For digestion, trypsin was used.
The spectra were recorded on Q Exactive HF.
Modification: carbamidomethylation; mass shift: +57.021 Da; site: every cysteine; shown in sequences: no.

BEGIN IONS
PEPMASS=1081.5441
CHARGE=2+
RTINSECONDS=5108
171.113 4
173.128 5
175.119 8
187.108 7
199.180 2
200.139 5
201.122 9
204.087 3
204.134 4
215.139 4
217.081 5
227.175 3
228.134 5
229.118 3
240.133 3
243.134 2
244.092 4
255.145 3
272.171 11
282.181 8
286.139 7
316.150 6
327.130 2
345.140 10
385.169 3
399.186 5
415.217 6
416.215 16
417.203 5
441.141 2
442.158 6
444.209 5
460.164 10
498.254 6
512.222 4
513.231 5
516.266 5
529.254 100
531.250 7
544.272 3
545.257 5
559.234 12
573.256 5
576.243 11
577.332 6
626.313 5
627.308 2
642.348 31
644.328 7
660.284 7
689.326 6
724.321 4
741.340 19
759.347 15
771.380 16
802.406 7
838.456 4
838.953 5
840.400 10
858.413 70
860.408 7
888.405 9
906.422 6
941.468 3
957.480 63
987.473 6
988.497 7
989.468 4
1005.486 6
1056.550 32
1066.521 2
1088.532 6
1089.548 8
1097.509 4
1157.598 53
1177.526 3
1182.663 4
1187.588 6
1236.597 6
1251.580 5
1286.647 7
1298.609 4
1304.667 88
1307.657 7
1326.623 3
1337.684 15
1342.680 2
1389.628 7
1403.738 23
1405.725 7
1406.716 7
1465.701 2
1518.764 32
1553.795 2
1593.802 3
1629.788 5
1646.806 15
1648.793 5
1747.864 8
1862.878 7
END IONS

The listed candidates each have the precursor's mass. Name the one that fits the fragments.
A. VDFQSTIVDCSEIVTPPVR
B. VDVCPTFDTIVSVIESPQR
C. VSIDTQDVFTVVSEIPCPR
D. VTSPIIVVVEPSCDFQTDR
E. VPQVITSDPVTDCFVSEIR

Candidate C: VSIDTQDVFTVVSEIPCPR. b and y ions matched in the spectrum: 3 for A, 1 for B, 22 for C, 2 for D and 1 for E.

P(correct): 99%
Matched peaks: 173.128 [internal SI-CO], 175.119 [y1], 187.108 [b2], 201.122 [internal SI], 215.139 [internal EI-CO], 217.081 [internal DT], 229.118 [internal ID], 243.134 [internal EI], 244.092 [internal QD], 255.145 [y2-NH3], 272.171 [y2], 282.181 [b3-H2O], 316.150 [internal SID], 327.130 [internal DTQ-H2O], 345.140 [internal DTQ], 415.217 [b4], 444.209 [internal TQDV], 460.164 [internal DTQD], 498.254 [b5-H2O], 512.222 [y4-NH3], 516.266 [b5], 529.254 [y4], 626.313 [b6-H2O], 627.308 [b6-NH3], 642.348 [y5], 644.328 [b6], 741.340 [b7-H2O], 759.347 [b7], 771.380 [y6], 840.400 [b8-H2O], 858.413 [b8], 957.480 [y8], 987.473 [b9-H2O], 988.497 [y17^2], 1005.486 [b9], 1056.550 [y9], 1088.532 [b10-H2O], 1157.598 [y10], 1187.588 [b11-H2O], 1286.647 [b12-H2O], 1304.667 [b12], 1403.738 [y12], 1518.764 [y13], 1629.788 [y14-NH3], 1646.806 [y14], 1747.864 [y15], 1862.878 [y16]